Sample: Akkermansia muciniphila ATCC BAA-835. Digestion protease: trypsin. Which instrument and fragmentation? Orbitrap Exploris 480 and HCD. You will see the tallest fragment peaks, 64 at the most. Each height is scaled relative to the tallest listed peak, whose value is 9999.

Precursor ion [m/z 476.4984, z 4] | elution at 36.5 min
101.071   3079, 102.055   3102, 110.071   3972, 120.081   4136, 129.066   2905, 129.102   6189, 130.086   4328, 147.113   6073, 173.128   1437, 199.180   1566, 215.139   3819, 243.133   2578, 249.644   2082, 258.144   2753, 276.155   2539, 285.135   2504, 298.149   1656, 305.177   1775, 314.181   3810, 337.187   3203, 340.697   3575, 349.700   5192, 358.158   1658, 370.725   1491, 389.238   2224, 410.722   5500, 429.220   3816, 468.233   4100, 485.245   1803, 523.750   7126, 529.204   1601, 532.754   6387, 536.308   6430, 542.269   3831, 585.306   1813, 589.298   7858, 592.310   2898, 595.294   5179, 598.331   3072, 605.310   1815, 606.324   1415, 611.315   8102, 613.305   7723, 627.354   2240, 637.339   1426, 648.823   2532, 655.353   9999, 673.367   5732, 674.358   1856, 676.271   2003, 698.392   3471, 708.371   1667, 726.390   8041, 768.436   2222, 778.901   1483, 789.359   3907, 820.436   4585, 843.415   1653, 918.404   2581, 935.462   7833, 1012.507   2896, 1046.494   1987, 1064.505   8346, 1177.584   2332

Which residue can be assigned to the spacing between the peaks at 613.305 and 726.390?
The difference is 113.085, which corresponds to leucine or isoleucine (L/I), residue mass 113.084.

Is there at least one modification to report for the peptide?
Modifications to report: none.

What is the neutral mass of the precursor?
Taking the proton mass 1.00728 off the m/z and then multiplying by 4 gives 1901.964 Da.

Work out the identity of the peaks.
y_1 +K = 147.11, y_2 +E = 276.16, y_3 +L = 389.24, y_4 +F = 536.31, y_5 +H = 673.37, y_5 2+ = 337.19, y_6 +F = 820.44, y_6 2+ = 410.72, y_7 +D = 935.46, y_7 2+ = 468.23, y_8 +E = 1064.51, y_8 2+ = 532.75, y_9 +L = 1177.58, y_9 2+ = 589.30, y_15 3+ = 592.31, y_16 3+ +G = 611.32, b_2 +AG = 129.07, b_5 +SRG = 429.22, b_7 +PS = 613.31, b_8 +L = 726.39, b_11 2+ +LED = 542.27, y_1-H2O = 129.10, y_1-NH3 = 130.09, y_2-H2O = 258.14, y_5-H2O = 655.35, y_8-H2O = 1046.49, y_8-H2O 2+ = 523.75, b_7-H2O = 595.29, b_7-H2O 2+ = 298.15, a_2 = 101.07, a_8 = 698.39, internal-LE-CO = 215.14, internal-LE = 243.13, internal-FH = 285.14, internal-LED = 358.16, internal-EDFH = 529.20, Imm-E = 102.06, Imm-H = 110.07, Imm-F = 120.08

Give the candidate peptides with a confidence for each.
AGSRGPSLLEDFHFLEK
Chance of being right: 0.99
Runners-up: n/a

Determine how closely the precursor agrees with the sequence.
Theoretical m/z = 476.4982, thus error = +0.5 ppm.

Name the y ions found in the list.
y1, y2, y3, y4, y5, y6, y7, y8, y9, y15 and y16.

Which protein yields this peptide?
Catalase (Amuc_2070, B2UPA8), residues 95 to 111.

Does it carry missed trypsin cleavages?
1 altogether: after R4.